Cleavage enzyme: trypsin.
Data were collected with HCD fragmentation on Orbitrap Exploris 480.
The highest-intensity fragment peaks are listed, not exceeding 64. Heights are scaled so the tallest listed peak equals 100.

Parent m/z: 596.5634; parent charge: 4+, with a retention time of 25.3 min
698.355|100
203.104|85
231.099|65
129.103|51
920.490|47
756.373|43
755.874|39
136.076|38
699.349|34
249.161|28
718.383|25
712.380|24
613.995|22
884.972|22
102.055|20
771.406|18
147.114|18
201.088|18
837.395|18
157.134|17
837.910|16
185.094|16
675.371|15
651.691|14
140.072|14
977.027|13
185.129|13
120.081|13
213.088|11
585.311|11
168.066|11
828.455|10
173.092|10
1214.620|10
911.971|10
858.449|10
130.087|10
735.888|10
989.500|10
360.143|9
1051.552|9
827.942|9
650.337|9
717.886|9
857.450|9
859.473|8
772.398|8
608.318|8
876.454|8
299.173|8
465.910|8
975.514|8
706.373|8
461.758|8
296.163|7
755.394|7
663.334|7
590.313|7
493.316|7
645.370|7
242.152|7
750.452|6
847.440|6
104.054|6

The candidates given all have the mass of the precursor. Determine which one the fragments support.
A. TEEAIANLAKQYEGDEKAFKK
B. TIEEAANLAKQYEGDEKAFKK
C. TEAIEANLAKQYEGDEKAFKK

A, which is TEEAIANLAKQYEGDEKAFKK.

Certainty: 99%
Assignments: imm(E) 102.055; imm(F) 120.081; y1-H2O+ 129.103; y1-NH3+ 130.087; imm(Y) 136.076; y1+ 147.114; int. AI-CO 157.134; int. EA-CO 173.092; int. AI 185.129; int. EA 201.088; a2+ 203.104; b2-H2O+ 213.088; b2+ 231.099; int. IAN 299.173; b3+ 360.143; y8++ 461.758; y4+ 493.316; b11++ 585.311; y15+++ 590.313; y16+++ 613.995; y17+++ 651.691; y11-NH3++ 663.334; y18+++ 675.371; y19+++ 718.383; y12++ 735.888; y6+ 750.452; y13++ 771.406; y14++ 827.942; y15-NH3++ 876.454; y15++ 884.972; y16-NH3++ 911.971; y16++ 920.490; y17++ 977.027; y9+ 1051.552; y10+ 1214.620